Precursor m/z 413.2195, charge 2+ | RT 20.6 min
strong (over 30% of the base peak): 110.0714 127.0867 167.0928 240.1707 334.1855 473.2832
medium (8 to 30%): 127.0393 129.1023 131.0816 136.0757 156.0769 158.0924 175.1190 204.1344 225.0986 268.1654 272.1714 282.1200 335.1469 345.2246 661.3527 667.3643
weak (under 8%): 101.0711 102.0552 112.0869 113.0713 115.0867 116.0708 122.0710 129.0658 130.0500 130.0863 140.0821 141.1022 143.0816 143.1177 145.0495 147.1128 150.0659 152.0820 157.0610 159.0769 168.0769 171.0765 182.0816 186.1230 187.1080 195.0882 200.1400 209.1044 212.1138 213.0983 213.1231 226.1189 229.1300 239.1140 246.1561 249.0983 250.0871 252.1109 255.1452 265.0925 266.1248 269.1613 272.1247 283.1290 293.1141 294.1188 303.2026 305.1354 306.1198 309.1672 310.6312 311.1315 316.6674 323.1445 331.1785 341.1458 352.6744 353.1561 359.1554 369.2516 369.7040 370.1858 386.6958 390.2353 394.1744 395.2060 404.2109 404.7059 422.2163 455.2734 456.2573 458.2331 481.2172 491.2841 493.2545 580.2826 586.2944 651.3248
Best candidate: SAH(+57.02)QVAR
Conf.: good
PTMs: carbamidomethylation on H3
Calculated mass: 824.4253 Da
Mass error: -1.0 ppm
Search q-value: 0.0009
Measured neutral mass: 824.424 Da
Stretches of unproven order: none
Peaks accounted for:
- imm. Q, 101.0711
- imm. H, 110.0714
- imm. R-NH3, 112.0869
- a2, 131.0816
- y1-NH3, 158.0924
- b2, 159.0769
- y1, 175.1190
- y2-NH3, 229.1300
- y2, 246.1561
- y5(2+), 334.1855
- b3-H2O, 335.1469
- y3, 345.2246
- b3, 353.1561
- y6(2+), 369.7040
- p-H2O(2+), 404.2109
- p-NH3(2+), 404.7059
- int H(+57.02)QV, 422.2163
- y4-H2O, 455.2734
- y4-NH3, 456.2573
- y4, 473.2832
- b4, 481.2172
- int AH(+57.02)QV, 493.2545
- b5, 580.2826
- b6, 651.3248
- y5, 667.3643

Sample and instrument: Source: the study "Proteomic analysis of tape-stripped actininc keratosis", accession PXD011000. Taxonomy: Homo sapiens. The study evaluates tape stripping of the stratum corneum as a non-invasive way to profile the skin proteome in actinic keratosis. Tape strips from lesional and normal skin of five patients were analysed by label-free LC-MS/MS, each in two technical replicate injections. Conditions of this sample: material: skin stratum corneum (tape strip); clinical group: actinic keratosis lesion. Protease used: trypsin. The spectra come from Q Exactive, and fragmentation was by HCD.